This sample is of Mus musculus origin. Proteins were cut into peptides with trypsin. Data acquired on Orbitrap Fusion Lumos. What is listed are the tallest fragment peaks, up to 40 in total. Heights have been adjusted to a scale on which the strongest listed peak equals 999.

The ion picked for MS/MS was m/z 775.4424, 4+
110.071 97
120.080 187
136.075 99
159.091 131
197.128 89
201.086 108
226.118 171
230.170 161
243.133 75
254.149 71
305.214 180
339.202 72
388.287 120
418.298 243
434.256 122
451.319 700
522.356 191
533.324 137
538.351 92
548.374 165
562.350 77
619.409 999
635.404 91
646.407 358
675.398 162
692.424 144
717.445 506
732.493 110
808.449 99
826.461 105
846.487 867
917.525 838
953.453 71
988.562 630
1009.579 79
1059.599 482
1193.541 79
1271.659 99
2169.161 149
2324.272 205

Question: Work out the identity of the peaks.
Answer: 197.128 internal-PV | 201.086 internal-AE | 243.133 internal-LE | 254.149 internal-PVG | 305.214 whole tag | 434.256 b1 | 451.319 y1 | 522.356 y2 | 533.324 b2 | 619.409 y3 | 646.407 b3 | 717.445 b4 | 732.493 y4 | 846.487 b5 | 917.525 b6 | 988.562 b7 | 1059.599 b8

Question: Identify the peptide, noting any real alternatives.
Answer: [TMTpro]-EVLAEAAAILEPVGLQEEAELPAK[TMTpro]
Estimated confidence: 99%